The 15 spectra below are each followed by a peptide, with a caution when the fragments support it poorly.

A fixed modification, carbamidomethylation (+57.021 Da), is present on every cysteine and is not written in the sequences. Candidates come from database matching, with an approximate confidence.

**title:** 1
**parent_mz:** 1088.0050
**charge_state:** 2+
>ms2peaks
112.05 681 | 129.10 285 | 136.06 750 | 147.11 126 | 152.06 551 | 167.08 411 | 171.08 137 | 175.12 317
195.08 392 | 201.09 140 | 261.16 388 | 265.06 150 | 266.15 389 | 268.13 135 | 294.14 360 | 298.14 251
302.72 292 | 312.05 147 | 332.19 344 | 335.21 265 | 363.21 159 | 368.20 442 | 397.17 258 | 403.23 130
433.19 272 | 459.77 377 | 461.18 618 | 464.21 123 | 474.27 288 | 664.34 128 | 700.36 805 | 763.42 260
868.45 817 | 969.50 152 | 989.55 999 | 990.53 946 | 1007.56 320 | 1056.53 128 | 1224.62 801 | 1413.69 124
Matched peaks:
147.11  y1
261.16  y3
332.19  y4
403.23  y5
474.27  y6
700.36  y8
868.45  y10
969.50  y11
1056.53  y12
1224.62  y14
201.09  b2
129.10  y1-H2O
266.15  internal PAP
298.14  internal APE
461.18  internal PS(+79.97)PV
Possible peptides: {"AETPS(+79.97)PVSTPASTPAPEAAAGGK with an M+1 precursor": 0.45, "AET(+79.97)PSPVSTPASTPAPEAAAGGK with an M+1 precursor": 0.40, "AETPSPVST(+79.97)PASTPAPEAAAGGK with an M+1 precursor": 0.10}

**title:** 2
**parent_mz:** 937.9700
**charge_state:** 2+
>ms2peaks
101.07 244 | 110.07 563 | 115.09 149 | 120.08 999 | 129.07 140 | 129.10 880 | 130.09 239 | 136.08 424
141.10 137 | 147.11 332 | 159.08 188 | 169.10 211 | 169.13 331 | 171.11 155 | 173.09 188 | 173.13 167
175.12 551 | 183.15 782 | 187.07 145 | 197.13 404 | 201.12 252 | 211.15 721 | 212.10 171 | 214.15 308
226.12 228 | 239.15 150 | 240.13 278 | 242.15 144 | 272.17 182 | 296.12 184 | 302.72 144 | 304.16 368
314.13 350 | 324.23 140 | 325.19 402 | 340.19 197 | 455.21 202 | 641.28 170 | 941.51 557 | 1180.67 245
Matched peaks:
175.12  y1
304.16  y2
941.51  y9
187.07  b2
159.08  a2
120.08  imm(F)
Possible peptides: {"GENDEFLKPIVVGGDER with an M+1 precursor": 0.50, "ASSVSSQSSTTGGFRFLR": 0.10, "anything else": 0.40}

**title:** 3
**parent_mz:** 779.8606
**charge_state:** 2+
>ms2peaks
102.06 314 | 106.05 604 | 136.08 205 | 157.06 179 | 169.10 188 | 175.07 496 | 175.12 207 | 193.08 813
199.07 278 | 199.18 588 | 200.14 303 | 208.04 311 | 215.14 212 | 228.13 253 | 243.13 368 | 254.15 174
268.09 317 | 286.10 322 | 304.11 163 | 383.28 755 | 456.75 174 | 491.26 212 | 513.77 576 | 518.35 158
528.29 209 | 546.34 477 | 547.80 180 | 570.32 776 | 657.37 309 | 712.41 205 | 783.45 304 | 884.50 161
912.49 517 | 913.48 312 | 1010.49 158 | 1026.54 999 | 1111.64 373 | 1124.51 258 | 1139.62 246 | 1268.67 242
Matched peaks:
106.05  y1
193.08  y2
383.28  b3
546.34  b4
1124.51  b9
175.07  y2-H2O
304.11  y3-H2O
712.41  b6-H3PO4
783.45  b7-H3PO4
912.49  b8-H3PO4
456.75  b8-H3PO4++
1026.54  b9-H3PO4
513.77  b9-H3PO4++
1139.62  b10-H3PO4
570.32  b10-H3PO4++
1268.67  b11-H3PO4
199.18  a2
518.35  a4
200.14  internal NL-CO
215.14  internal LE-CO
228.13  internal NL
243.13  internal LE
102.06  imm(E)
136.08  imm(Y)
Possible peptides: {"LIRYPS(+79.97)AENLESS": 0.99}

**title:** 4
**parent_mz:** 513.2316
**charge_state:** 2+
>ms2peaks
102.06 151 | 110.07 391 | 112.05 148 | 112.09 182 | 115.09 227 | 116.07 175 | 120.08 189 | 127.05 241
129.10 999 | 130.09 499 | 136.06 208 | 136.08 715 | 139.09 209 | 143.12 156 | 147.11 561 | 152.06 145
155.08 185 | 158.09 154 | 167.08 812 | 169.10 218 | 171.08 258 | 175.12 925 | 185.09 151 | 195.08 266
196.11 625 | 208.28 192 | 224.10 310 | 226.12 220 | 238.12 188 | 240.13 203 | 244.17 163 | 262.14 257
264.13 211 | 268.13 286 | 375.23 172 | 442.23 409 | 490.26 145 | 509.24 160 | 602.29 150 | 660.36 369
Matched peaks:
147.11  y1
262.14  y2
375.23  y3
490.26  y4
660.36  y6
129.10  y1-H2O
130.09  y1-NH3
171.08  b2-H3PO4
268.13  b3-H3PO4
Possible peptides: {"TS(+79.97)PGIDLDK": 0.90, "T(+79.97)SPGIDLDK": 0.10}

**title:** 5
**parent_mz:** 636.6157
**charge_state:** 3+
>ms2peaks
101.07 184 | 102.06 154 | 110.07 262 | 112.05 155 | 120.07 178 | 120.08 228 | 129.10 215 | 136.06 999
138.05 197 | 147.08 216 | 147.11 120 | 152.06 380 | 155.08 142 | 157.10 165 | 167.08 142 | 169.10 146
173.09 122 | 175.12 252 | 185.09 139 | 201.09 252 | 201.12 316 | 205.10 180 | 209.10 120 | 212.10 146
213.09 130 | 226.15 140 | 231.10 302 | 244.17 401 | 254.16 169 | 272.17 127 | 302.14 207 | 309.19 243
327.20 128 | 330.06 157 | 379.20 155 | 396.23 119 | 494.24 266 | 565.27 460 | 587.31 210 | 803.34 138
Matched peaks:
147.11  y1
244.17  y2
803.34  y7
494.24  b4
565.27  b5
129.10  y1-H2O
226.15  y2-H2O
327.20  y3-H3PO4
201.12  a2
101.07  imm(Q)
110.07  imm(H)
120.08  imm(F)
Possible peptides: {"DIQHAPGSNPSSGFST(+79.97)PK with an M+1 precursor": 0.75, "DIQHAPGSNPSSGFS(+79.97)TPK with an M+1 precursor": 0.10, "anything else": 0.15}

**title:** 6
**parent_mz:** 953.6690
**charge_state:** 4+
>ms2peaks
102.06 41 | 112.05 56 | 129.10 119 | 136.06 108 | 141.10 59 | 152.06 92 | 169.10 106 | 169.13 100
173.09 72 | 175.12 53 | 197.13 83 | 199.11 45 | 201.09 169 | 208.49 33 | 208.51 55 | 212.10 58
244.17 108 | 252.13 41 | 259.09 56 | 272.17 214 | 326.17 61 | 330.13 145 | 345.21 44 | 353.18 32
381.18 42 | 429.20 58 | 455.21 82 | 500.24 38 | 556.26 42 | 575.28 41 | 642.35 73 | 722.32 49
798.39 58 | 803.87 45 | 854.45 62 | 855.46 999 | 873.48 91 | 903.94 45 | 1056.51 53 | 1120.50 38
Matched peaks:
244.17  y2
345.21  y3
642.35  y6
1120.50  y10
201.09  b2
330.13  b3
429.20  b4
500.24  b5
129.10  y1-H2O
173.09  a2
102.06  imm(E)
Possible peptides: {"AEEVAPVEET(+79.97)PATEEPAAKEEATETPAET(+79.97)PAETPK with an M+2 precursor": 0.25, "AEEVAPVEETPATEEPAAKEEATET(+79.97)PAET(+79.97)PAETPK with an M+2 precursor": 0.15, "AEEVAPVEET(+79.97)PATEEPAAKEEATET(+79.97)PAETPAETPK with an M+2 precursor": 0.05, "anything else": 0.55}

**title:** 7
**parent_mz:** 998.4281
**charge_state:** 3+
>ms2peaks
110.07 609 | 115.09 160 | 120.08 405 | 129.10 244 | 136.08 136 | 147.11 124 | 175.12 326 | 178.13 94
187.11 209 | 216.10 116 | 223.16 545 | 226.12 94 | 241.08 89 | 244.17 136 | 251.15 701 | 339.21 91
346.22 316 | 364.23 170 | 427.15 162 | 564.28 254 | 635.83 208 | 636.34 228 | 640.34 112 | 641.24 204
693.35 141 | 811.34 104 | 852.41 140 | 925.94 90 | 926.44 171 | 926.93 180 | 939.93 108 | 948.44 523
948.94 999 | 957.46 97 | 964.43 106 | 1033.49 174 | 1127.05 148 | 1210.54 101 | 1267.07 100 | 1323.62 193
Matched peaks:
175.12  y1
564.28  y6
964.43  y10
852.41  y16++
925.94  y17++
1033.49  y19++
187.11  a2
120.08  imm(F)
926.44  y17++ isotope
Possible peptides: {"DVS(+79.97)GDGESVSQFPRPFNQPTSDGASSSR with an M+2 precursor": 0.30, "DVSGDGES(+79.97)VSQFPRPFNQPTSDGASSSR with an M+2 precursor": 0.25, "anything else": 0.45}

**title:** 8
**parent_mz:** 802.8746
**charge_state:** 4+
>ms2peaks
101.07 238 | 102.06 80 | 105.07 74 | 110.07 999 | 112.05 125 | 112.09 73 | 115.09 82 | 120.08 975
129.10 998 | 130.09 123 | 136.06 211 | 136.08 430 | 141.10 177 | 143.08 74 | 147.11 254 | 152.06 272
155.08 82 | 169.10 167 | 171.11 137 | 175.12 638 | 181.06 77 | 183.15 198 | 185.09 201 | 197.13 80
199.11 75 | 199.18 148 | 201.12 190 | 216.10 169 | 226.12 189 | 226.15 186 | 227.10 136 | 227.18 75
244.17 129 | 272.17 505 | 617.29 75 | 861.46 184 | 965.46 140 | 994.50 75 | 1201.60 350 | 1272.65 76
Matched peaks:
175.12  y1
861.46  y7
1201.60  y10
1272.65  y11
226.15  b2
105.07  b2-NH3++
101.07  imm(Q)
102.06  imm(E)
110.07  imm(H)
112.09  imm(R-NH3)
136.08  imm(Y)
Possible peptides: {"KPGTSSRAPS(+79.97)VAPSYCHAAPENPQYAQVR with an M+2 precursor": 0.10, "KPGTSSRAPSVAPSY(+79.97)CHAAPENPQYAQVR with an M+2 precursor": 0.10, "KPGTSSRAPSVAPS(+79.97)YCHAAPENPQYAQVR with an M+2 precursor": 0.10, "KPGTSS(+79.97)RAPSVAPSYCHAAPENPQYAQVR with an M+2 precursor": 0.10, "anything else": 0.60}

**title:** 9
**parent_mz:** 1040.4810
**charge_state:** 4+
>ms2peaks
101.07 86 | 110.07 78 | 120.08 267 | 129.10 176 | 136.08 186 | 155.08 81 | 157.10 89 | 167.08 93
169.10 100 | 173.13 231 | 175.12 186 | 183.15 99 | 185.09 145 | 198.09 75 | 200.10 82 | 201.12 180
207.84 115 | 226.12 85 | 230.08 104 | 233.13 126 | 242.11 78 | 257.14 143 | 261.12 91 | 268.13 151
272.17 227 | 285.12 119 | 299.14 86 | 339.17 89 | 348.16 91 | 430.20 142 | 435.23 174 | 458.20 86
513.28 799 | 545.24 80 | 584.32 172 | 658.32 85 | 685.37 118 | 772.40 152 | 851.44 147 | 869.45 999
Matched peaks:
175.12  y1
272.17  y2
513.28  y5
257.14  y5++
584.32  y6
685.37  y7
772.40  y8
869.45  y9
435.23  y9++
201.12  b2
430.20  b4
200.10  y4-NH3++
851.44  y9-H2O
173.13  a2
155.08  internal PG
157.10  internal PS-CO
167.08  internal PS-H2O
169.10  internal AP
185.09  internal PS
226.12  internal APG
230.08  internal ND
233.13  internal PY-CO
242.11  internal PGS
261.12  internal PY
339.17  internal PGSP
348.16  internal PYS
101.07  imm(Q)
110.07  imm(H)
120.08  imm(F)
136.08  imm(Y)
Possible peptides: {"SLNDLDGGIGGFGFTGQHNPIAYNS(+79.97)PYSQSIPSTAPGSPR with an M+2 precursor": 0.30, "SLNDLDGGIGGFGFTGQHNPIAYNSPYSQS(+79.97)IPSTAPGSPR with an M+2 precursor": 0.10, "SLNDLDGGIGGFGFTGQHNPIAYNSPYS(+79.97)QSIPSTAPGSPR with an M+2 precursor": 0.10, "anything else": 0.50}

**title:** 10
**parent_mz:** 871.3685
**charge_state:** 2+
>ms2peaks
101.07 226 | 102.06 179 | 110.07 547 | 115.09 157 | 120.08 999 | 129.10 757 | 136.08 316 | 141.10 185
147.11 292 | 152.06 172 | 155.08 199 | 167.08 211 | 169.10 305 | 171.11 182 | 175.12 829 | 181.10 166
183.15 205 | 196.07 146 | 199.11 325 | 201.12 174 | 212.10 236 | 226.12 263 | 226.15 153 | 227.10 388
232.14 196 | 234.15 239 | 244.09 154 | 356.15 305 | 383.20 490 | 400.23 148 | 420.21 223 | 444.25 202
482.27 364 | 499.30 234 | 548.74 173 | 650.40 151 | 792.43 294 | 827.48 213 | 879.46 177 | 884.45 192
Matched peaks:
147.11  y1
234.15  y2
420.21  y4
792.43  y7
879.46  y8
129.10  y1-H2O
102.06  imm(E)
120.08  imm(F)
Possible peptides: {"GSSSST(+79.97)FESPFKGESK": 0.30, "GSSSS(+79.97)TFESPFKGESK": 0.20, "GSS(+79.97)SSTFESPFKGESK": 0.10, "GSSS(+79.97)STFESPFKGESK": 0.10, "anything else": 0.30}

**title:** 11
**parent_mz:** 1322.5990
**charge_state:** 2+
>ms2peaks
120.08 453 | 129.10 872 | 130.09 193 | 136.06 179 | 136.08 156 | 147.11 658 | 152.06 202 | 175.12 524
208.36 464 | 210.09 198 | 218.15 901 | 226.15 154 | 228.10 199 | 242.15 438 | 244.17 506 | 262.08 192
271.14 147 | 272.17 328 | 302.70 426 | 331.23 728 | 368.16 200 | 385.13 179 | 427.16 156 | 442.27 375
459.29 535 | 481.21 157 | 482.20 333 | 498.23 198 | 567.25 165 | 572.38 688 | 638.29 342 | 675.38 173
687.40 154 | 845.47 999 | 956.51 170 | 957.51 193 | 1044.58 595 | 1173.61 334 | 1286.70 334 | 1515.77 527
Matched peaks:
147.11  y1
218.15  y2
331.23  y3
459.29  y4
572.38  y5
687.40  y6
845.47  y8
1044.58  y10
1173.61  y11
1286.70  y12
1515.77  y14
129.10  y1-H2O
130.09  y1-NH3
442.27  y4-NH3
956.51  y9-NH3
228.10  b3-H3PO4
242.15  internal LQ
262.08  internal M(+15.99)N
957.51  y9-NH3 isotope
Possible peptides: {"ASS(+79.97)SAN(+0.98)GVM(+15.99)NINDLEAQGTDLQIAK": 0.30, "ASS(+79.97)SANGVM(+15.99)NINDLEAQGTDLQIAK with an M+1 precursor": 0.20, "ASSS(+79.97)ANGVM(+15.99)NINDLEAQGTDLQIAK with an M+1 precursor": 0.20, "AS(+79.97)SSANGVM(+15.99)NINDLEAQGTDLQIAK with an M+1 precursor": 0.15, "anything else": 0.15}

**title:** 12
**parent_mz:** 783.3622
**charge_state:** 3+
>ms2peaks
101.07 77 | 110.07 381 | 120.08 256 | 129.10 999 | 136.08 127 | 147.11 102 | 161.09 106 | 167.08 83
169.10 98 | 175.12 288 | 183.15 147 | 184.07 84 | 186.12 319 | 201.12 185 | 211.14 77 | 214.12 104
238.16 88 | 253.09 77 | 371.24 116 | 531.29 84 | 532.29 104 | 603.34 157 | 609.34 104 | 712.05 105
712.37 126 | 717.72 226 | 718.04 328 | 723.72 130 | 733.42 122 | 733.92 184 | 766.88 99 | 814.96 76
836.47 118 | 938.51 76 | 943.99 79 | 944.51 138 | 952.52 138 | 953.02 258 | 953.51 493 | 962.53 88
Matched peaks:
147.11  y1
766.88  y13++
129.10  y1-H2O
943.99  y17-H3PO4++
161.09  a2
101.07  imm(Q)
110.07  imm(H)
Possible peptides: {"TSSSSVVS(+79.97)PPSLEHHTDIQMK with an M+1 precursor": 0.25, "TS(+79.97)SSSVVSPPSLEHHTDIQMK with an M+1 precursor": 0.05, "anything else": 0.70}

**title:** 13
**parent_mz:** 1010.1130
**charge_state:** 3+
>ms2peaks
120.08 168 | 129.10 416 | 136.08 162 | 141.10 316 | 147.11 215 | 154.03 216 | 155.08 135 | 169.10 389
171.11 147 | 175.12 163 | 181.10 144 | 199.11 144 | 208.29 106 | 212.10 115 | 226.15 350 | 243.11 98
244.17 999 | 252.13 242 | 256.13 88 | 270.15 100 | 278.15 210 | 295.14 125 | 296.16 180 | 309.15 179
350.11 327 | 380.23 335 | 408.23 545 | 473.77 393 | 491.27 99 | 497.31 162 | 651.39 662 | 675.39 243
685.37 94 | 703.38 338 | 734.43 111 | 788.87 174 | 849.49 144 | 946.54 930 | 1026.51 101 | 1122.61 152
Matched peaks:
147.11  y1
244.17  y2
497.31  y5
651.39  y7
849.49  y9
946.54  y10
473.77  y10++
169.10  b2
270.15  b3
129.10  y1-H2O
226.15  y2-H2O
252.13  b3-H2O
141.10  a2
155.08  internal PG
171.11  internal PT-CO
181.10  internal PT-H2O
199.11  internal PT
212.10  internal GPG
243.11  internal NQ
256.13  internal TPG
278.15  internal PTP-H2O
296.16  internal PTP
309.15  internal PGPG
408.23  internal PGPGV
120.08  imm(F)
136.08  imm(Y)
Possible peptides: {"APTPN(+0.98)GENGKNQY(+79.97)T(+79.97)FDSVPPTPGPGVPK with an M+1 precursor": 0.25, "APTPNGEN(+0.98)GKNQY(+79.97)T(+79.97)FDSVPPTPGPGVPK with an M+1 precursor": 0.20, "APT(+79.97)PNGENGKNQYT(+79.97)FDSVPPTPGPGVPK with an M+2 precursor": 0.10, "APTPNGENGKNQYT(+79.97)FDS(+79.97)VPPTPGPGVPK with an M+2 precursor": 0.10, "anything else": 0.35}

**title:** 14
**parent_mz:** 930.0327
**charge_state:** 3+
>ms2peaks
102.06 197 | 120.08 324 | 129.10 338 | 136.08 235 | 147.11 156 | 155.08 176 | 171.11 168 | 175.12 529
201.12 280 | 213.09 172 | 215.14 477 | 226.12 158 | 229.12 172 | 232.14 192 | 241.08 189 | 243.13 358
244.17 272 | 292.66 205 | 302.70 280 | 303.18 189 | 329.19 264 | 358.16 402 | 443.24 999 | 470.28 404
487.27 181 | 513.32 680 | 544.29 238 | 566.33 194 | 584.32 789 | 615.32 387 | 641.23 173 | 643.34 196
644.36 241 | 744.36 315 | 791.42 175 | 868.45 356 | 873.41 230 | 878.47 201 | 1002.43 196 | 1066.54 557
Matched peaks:
175.12  y1
232.14  y2
443.24  y5
544.29  y6
615.32  y7
744.36  y8
873.41  y9
243.13  b2
358.16  b3
215.14  a2
102.06  imm(E)
Possible peptides: {"IEDLES(+79.97)HDGHDAEEEEEEATPGGGR": 0.90}

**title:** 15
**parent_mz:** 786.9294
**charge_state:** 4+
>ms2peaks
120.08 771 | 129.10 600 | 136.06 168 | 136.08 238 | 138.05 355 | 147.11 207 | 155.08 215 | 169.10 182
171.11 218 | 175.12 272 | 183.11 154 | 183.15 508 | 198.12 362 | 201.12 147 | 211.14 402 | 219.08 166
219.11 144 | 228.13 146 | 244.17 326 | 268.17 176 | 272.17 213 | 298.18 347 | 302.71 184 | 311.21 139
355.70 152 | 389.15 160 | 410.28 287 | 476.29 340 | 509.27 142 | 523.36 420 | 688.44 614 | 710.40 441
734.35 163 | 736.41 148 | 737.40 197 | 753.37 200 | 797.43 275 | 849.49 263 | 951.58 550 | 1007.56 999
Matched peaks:
175.12  y1
272.17  y2
710.40  y7
355.70  y7++
797.43  y8
1007.56  y10
171.11  b2
736.41  b8-H3PO4
849.49  b9-H3PO4
228.13  internal AVG
268.17  internal PGI
298.18  internal PLS
509.27  internal PGSPGI
Possible peptides: {"VAT(+79.97)PNISALPLSPGSPGIVTAIPLSPAVGNPR with an M+1 precursor": 0.55, "VATPNIS(+79.97)ALPLSPGSPGIVTAIPLSPAVGNPR with an M+1 precursor": 0.20, "VATPNISALPLS(+79.97)PGSPGIVTAIPLSPAVGNPR with an M+1 precursor": 0.05, "VATPNISALPLSPGS(+79.97)PGIVTAIPLSPAVGNPR with an M+1 precursor": 0.05}

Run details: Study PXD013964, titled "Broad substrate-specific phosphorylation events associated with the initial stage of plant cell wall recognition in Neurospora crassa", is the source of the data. Sample: Neurospora crassa. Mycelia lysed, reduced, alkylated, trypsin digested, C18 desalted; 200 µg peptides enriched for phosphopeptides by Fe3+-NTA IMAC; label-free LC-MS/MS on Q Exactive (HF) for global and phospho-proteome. The protease here was trypsin.